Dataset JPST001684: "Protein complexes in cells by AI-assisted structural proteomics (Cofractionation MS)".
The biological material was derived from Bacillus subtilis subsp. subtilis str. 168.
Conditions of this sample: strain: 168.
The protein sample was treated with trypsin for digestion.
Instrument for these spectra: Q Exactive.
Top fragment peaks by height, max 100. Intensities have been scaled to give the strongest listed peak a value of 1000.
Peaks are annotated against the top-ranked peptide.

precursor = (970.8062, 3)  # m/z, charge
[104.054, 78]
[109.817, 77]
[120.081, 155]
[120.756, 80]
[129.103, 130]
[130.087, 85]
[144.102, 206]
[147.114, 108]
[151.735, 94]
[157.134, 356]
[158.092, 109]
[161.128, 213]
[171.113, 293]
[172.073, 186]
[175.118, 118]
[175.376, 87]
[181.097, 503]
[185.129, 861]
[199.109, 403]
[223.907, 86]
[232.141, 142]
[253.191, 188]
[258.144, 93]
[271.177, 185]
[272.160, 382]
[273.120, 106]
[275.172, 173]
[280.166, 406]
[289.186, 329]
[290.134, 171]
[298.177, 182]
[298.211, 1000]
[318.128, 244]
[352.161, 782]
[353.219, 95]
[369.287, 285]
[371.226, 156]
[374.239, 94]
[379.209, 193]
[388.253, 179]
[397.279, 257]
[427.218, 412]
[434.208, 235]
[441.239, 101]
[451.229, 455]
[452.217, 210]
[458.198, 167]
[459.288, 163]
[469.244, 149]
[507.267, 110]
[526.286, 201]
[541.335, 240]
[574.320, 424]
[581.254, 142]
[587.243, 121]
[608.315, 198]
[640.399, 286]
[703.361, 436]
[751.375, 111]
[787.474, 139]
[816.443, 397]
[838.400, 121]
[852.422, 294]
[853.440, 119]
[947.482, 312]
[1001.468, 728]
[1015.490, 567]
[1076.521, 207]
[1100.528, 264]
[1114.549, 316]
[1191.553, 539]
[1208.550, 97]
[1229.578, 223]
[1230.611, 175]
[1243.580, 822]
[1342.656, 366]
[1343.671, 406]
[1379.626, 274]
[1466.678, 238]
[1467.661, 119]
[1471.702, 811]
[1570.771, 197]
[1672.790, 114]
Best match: unknown